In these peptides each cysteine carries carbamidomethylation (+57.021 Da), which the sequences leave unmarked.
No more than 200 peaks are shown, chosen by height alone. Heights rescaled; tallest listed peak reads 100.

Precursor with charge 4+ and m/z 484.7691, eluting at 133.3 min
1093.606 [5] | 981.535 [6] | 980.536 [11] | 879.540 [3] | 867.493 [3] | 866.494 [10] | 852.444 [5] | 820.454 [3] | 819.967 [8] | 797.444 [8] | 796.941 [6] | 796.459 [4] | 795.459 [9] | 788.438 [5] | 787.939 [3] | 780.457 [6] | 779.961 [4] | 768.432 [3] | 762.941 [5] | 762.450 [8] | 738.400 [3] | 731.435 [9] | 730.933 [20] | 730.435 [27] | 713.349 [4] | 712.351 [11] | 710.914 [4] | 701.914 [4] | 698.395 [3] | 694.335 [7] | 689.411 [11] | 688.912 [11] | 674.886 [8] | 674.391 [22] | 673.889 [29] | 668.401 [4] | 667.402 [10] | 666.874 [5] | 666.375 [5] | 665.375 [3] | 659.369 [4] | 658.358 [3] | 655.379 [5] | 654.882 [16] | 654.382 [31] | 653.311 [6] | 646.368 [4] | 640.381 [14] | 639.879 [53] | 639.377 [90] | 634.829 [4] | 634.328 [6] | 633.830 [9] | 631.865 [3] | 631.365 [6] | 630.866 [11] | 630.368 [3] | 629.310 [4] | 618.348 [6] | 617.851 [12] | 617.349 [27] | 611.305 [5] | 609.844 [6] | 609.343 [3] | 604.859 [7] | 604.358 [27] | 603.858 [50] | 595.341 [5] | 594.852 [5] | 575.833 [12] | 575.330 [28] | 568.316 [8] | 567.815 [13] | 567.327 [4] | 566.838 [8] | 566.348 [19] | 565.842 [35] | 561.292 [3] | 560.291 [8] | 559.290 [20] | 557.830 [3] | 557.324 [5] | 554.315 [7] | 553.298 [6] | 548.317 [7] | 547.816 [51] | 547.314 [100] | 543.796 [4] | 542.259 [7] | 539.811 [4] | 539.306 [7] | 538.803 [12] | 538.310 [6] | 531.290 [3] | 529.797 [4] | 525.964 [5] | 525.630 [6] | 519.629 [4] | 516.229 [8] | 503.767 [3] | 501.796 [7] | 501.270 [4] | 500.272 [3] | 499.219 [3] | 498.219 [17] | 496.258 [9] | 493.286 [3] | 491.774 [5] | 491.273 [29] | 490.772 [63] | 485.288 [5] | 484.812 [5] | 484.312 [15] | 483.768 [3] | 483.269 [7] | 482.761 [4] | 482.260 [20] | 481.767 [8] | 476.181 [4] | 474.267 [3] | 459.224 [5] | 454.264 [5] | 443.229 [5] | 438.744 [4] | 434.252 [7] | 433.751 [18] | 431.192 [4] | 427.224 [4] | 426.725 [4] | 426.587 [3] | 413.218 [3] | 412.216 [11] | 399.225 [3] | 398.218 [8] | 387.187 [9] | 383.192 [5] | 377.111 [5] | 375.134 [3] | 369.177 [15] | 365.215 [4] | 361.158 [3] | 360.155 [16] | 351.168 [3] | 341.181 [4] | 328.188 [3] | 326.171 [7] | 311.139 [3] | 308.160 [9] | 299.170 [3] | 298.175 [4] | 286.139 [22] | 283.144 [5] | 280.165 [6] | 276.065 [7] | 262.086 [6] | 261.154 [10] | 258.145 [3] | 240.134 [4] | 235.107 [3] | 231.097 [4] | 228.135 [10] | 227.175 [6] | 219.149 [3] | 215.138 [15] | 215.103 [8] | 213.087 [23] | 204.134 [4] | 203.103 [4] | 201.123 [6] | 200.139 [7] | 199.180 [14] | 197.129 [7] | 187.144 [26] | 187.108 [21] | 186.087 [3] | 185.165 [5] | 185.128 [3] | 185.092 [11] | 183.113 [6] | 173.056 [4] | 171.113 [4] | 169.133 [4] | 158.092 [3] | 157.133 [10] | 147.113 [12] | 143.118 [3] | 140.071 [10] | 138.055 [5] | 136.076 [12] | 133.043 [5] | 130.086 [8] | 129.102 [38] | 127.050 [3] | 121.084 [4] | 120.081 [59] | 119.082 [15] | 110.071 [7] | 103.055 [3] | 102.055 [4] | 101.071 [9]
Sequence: ETIGDLTILNAQLRHGGK
Chance of being right: 0.99
PTMs: none
Formula: C83H142N26O27
Theoretical neutral mass: 1935.0538 Da
Backbone bonds with an ion: 16 of 17
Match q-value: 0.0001
Protein match: Contactin-2 (CNTN2, Q02246)
Species: Homo sapiens
Order taken from the database: E1-T2
Fragment annotation: [(101.071, "imm(Q)"), (102.055, "a1"), (110.071, "imm(H)"), (129.102, "y1-H2O"), (130.086, "y1-NH3"), (147.113, "y1"), (187.108, "y2-NH3"), (203.103, "a2"), (204.134, "y2"), (213.087, "b2-H2O"), (231.097, "b2"), (261.154, "y3"), (286.139, "int. IGD"), (299.170, "int. LNA"), (326.171, "b3-H2O"), (365.215, "y10^3"), (383.192, "b4-H2O"), (387.187, "int. TIGD"), (398.218, "y4"), (399.225, "int. IGDL"), (433.751, "y8^2"), (434.252, "y8^2 M+1"), (482.260, "y9-NH3^2"), (482.761, "y9-NH3^2 M+1"), (490.772, "y9^2"), (491.273, "y9^2 M+1"), (491.774, "y9^2 M+2"), (498.219, "b5-H2O"), (499.219, "b5-H2O M+1"), (516.229, "b5"), (538.803, "y10-NH3^2"), (539.306, "y10-NH3^2 M+1"), (539.811, "y10-NH3^2 M+2"), (547.314, "y10^2"), (547.816, "y10^2 M+1"), (548.317, "y10^2 M+2"), (554.315, "y5"), (595.341, "y11-NH3^2"), (603.858, "y11^2"), (604.358, "y11^2 M+1"), (604.859, "y11^2 M+2"), (611.305, "b6-H2O"), (629.310, "b6"), (654.382, "y12^2"), (654.882, "y12^2 M+1"), (655.379, "y12^2 M+2"), (667.402, "y6"), (668.401, "y6 M+1"), (701.914, "y13-H2O^2"), (710.914, "y13^2"), (712.351, "b7-H2O"), (713.349, "b7-H2O M+1"), (768.432, "y14^2"), (787.939, "y15-H2O^2"), (788.438, "y15-NH3^2"), (795.459, "y7"), (796.459, "y7 M+1"), (796.941, "y15^2"), (797.444, "y15^2 M+1"), (866.494, "y8"), (867.493, "y8 M+1"), (980.536, "y9"), (981.535, "y9 M+1"), (1093.606, "y10")]

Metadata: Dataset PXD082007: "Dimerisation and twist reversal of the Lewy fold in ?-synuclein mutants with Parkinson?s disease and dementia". Species of origin: Homo sapiens. Recorded for this sample: material: brain; extract: sarkosyl-insoluble fraction; method: label-free LC-MS/MS, Q Exactive Plus. Protein digestion was performed with trypsin. Fragmentation: HCD.